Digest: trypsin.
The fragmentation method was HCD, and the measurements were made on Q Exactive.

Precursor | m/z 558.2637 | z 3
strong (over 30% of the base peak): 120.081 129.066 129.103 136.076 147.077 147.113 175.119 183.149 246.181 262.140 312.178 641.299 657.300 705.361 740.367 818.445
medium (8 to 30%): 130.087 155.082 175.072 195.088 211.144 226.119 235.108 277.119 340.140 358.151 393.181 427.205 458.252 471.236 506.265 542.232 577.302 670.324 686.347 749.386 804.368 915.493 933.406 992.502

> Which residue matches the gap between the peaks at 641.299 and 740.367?
The residue mass of valine (V) is 99.068, which matches the gap of 99.068.

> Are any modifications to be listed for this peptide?
The answer is no.

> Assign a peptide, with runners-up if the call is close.
HGYIGEFEVVDDHR (very high)

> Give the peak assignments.
ion	m/z
y1	175.119
y2	312.178
y3	427.205
y4	542.232
y5	641.299
y6	740.367
b2	195.088
b3	358.151
b4	471.236
b6	657.300
b7	804.368
b8	933.406
b3-H2O	340.140
internal-EF	277.119
immonium F	120.081
immonium Y	136.076

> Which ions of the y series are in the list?
y1, y2, y3, y4, y5 and y6.